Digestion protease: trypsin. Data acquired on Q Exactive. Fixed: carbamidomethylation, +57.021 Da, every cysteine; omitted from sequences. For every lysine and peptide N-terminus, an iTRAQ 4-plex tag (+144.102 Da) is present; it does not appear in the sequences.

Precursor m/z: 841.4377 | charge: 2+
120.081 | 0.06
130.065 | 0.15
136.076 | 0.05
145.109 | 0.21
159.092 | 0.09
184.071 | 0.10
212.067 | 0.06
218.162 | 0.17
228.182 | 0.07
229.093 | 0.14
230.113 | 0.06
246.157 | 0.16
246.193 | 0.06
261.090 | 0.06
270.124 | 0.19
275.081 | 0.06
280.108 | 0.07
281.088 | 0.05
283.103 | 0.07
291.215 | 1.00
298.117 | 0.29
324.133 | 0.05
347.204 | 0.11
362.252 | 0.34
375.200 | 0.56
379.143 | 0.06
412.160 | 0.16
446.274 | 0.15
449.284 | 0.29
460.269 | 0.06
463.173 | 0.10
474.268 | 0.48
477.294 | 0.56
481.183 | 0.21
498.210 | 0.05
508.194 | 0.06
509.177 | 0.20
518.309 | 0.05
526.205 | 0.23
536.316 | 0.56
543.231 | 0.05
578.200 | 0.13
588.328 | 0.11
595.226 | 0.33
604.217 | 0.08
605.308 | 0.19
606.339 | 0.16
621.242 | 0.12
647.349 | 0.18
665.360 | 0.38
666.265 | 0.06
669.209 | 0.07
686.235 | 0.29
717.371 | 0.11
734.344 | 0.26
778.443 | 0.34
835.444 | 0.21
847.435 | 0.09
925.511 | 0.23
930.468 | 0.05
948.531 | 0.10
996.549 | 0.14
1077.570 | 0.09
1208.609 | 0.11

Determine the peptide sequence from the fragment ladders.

Precursor m/z 841.4377, charge 2+, neutral mass 1680.861 Da.

Reading the y ions from the C-terminus, with water plus a proton (19.018) as the start:
y1 291.215: +272.197 = K(+144.10)
y2 477.294: +186.079 = W
y3 606.339: +129.045 = E
y5 835.444: +229.105 = a gap that could be Q + T
y6 948.531: +113.087 = L/I
y7 1077.570: +129.039 = E
y8 1208.609: +131.039 = M
MH+ exceeds the last y ion by 473.26, corresponding to a gap of unknown composition

b-ion ladder, read starting at the N-terminus, from a single proton (1.007):
b1 246.157: +245.150 = T with the terminal +144.10
b2 375.200: +129.043 = E
b3 474.268: +99.068 = V
b4 605.308: +131.040 = M
b5 734.344: +129.036 = E
b6 847.435: +113.091 = L/I

From these steps alone: TEVMEL<gap 229.105>EWK. L stands for leucine or isoleucine, which have the same mass.

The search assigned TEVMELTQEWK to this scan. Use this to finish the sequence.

229.105 = TQ (calculated 229.106)
Peptide mass: 1680.864 Da (calculated).

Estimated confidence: almost certain, 99%
Explained peaks: 291.215 [y1], 477.294 [y2], 606.339 [y3], 835.444 [y5], 948.531 [y6], 1077.570 [y7], 1208.609 [y8], 246.157 [b1], 375.200 [b2], 474.268 [b3], 605.308 [b4], 734.344 [b5], 847.435 [b6], 460.269 [y2-NH3], 588.328 [y3-H2O], 717.371 [y4-NH3], 930.468 [b7-H2O], 218.162 [a1], 347.204 [a2], 446.274 [a3], 230.113 [internal TQ], 261.090 [internal ME], 159.092 [imm. W], 145.109 [intact tag]